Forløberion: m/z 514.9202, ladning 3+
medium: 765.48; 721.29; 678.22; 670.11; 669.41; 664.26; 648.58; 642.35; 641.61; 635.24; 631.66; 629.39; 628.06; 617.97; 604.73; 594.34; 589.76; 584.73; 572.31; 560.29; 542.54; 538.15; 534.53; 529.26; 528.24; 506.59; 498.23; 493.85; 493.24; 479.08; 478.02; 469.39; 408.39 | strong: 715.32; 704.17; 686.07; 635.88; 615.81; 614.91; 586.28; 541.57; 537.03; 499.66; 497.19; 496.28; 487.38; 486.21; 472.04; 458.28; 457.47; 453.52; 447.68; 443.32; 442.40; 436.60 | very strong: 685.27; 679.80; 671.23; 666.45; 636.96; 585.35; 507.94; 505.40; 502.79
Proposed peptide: [+42.0106]-MFFATTMTQPGLR
Estimated confidence: 0.55
Lower-ranked matches: C[+57.0215]LFGKDGVYQEAR - 0.05
Assignments for the leading candidate: [(442.40, "y4"), (671.23, "y6"), (502.79, "y9^2+"), (685.27, "y12^2+ or b12^2+")]

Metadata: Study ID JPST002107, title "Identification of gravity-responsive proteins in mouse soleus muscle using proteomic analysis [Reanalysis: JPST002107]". Sample organism: Mus musculus. Proteomic study of mouse soleus muscle under altered gravity (spaceflight, hypergravity and hindlimb unloading) to find gravity-responsive proteins linked to muscle and bone loss. Muscles from male C57BL/6J mice were analysed against matched controls, and soluble and insoluble protein fractions appear to have been measured separately. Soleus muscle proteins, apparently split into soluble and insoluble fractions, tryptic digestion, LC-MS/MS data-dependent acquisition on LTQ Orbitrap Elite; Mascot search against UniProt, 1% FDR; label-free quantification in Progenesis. The proteins were cleaved with trypsin. Peptides were fragmented with CID and the spectra were recorded on LTQ Orbitrap Elite. Low-resolution MS/MS; allow 0.5 m/z on fragment masses.